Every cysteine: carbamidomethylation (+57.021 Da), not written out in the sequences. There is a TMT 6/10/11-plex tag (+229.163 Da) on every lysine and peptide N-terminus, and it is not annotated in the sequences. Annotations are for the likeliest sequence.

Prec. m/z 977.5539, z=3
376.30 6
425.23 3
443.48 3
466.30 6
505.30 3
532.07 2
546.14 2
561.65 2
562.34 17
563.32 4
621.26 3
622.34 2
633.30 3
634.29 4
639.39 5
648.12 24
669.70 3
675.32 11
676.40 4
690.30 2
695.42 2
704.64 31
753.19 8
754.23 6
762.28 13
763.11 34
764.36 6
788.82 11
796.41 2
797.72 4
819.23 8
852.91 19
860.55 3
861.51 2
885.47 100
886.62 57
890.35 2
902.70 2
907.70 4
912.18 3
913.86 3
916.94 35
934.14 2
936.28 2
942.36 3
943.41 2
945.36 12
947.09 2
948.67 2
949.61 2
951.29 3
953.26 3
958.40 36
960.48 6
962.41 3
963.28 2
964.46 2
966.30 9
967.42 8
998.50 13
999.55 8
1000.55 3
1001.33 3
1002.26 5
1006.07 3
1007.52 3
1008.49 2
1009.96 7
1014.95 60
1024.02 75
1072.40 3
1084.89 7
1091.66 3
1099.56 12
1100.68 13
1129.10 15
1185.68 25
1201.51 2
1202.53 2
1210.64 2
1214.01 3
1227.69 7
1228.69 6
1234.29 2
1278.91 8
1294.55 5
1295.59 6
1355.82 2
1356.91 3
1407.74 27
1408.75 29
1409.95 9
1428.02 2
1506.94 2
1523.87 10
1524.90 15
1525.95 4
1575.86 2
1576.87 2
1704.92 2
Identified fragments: y1 +K (376.30); y2 +E (505.30); y3 +G (562.34); y4 +L (675.32); y6 +PI (885.47); y7 +L (998.50); y8 +T (1099.56); y9 +Q (1227.69); y10 +Q (1355.82); y12 +PA (1523.87); y12^2 (762.28); y15^2 +GEL (912.18); y16^2 +T (962.41); b2 +VH (466.30); b4 +PA (634.29); b6 +EP (860.55); b7 +F (1007.52); b10 +TGE (1294.55); b10^2 (648.12); b11 +L (1407.74); b11^2 (704.64); b12^2 +P (753.19); b13 +A (1575.86); b13^2 (788.82); b14^2 +Q (852.91); b15^2 +Q (916.94); b17^2 +TL (1024.02); b19^2 +PI (1129.10); y9-NH3 (1210.64); y11-H2O (1408.75); b16-H2O^2 or b16-NH3^2 (958.40); b17-H2O^2 or b17-NH3^2 (1014.95); y4 M+1 (676.40); b6 M+1 (861.51); y6 M+1 (886.62); y7 M+1 (999.55); b7 M+1 (1008.49); y9 M+1 (1228.69); b13 M+1 (1576.87)
Candidates, best first: {"VHPAEPFTGELPAQQTLPILGEK": "very strong, 99%"}
Chemical formula: C129[13C]8H218N30[15N]2O38
Theoretical neutral mass: 2929.6319 Da
Mass error: +2.7 ppm
Share of listed intensity explained: 69%
Bond coverage: 17 of 22
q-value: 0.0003
Protein: Acetyl-CoA carboxylase 2 (ACACB, O00763)
Residues: 969-991
Residues whose order the peaks leave open: V1-H2, P3-A4, E5-P6, G9-E10, P18-I19

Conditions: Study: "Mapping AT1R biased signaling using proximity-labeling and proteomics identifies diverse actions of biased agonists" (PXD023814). The material is from Homo sapiens. The sample: material: cells (streptavidin-enriched proximity-labeled proteins); genotype: doxycycline-inducible AT1R-APEX overexpression; extract: biotin-streptavidin enrichment; method: TMT multiplexed labeling, Orbitrap. Digestion was done with trypsin. The peptide ions were fragmented by CID. Expect fragment mass errors of up to 0.5 m/z.